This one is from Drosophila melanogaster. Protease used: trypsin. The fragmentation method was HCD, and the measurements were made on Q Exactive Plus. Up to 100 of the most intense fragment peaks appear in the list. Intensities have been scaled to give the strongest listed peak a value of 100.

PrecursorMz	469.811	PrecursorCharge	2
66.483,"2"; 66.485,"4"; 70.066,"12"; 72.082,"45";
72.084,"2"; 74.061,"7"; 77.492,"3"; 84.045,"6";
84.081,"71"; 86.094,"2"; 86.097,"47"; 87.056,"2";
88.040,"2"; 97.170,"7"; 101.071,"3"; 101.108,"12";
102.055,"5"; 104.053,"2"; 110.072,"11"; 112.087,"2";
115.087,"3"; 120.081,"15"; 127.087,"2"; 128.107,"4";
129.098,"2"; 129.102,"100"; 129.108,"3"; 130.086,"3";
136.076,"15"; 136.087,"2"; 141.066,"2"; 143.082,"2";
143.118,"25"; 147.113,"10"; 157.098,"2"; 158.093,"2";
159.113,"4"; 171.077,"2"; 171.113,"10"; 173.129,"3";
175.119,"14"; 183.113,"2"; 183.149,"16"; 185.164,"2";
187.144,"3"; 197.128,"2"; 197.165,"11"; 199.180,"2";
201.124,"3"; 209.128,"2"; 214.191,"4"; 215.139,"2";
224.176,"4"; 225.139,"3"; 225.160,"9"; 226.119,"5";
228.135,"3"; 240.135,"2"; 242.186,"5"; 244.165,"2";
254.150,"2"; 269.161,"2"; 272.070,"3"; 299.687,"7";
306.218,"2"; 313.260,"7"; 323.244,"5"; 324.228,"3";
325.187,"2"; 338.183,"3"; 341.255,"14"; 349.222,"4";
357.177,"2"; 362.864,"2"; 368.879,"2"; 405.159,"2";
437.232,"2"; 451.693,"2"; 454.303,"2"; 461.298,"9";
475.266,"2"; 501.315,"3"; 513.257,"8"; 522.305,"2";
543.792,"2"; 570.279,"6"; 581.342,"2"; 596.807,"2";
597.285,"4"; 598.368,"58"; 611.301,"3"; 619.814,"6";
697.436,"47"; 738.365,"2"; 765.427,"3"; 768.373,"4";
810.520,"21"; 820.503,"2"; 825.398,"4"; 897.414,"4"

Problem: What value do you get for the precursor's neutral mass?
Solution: Applying (m/z − 1.00728) × 2 yields 937.607 Da.

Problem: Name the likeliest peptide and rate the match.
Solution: KIVPNLVR [confident, 98%]

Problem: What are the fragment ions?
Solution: 70.066 -> immonium P; 72.082 -> immonium V; 84.081 -> immonium K-NH3; 86.097 -> immonium L/I; 87.056 -> immonium N; 101.108 -> a1; 112.087 -> immonium R-NH3; 158.093 -> y1-NH3; 175.119 -> y1; 197.128 -> int(VP); 214.191 -> a2; 224.176 -> b2-H2O; 225.160 -> b2-NH3; 228.135 -> int(NL); 242.186 -> b2; 299.687 -> y5++; 313.260 -> a3; 323.244 -> b3-H2O; 324.228 -> b3-NH3; 325.187 -> int(PNL); 341.255 -> b3; 349.222 -> y6++; 461.298 -> parent-NH3++; 501.315 -> y4; 581.342 -> y5-NH3; 598.368 -> y5; 697.436 -> y6; 810.520 -> y7

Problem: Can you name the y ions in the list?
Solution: y1, y4, y5, y6 and y7.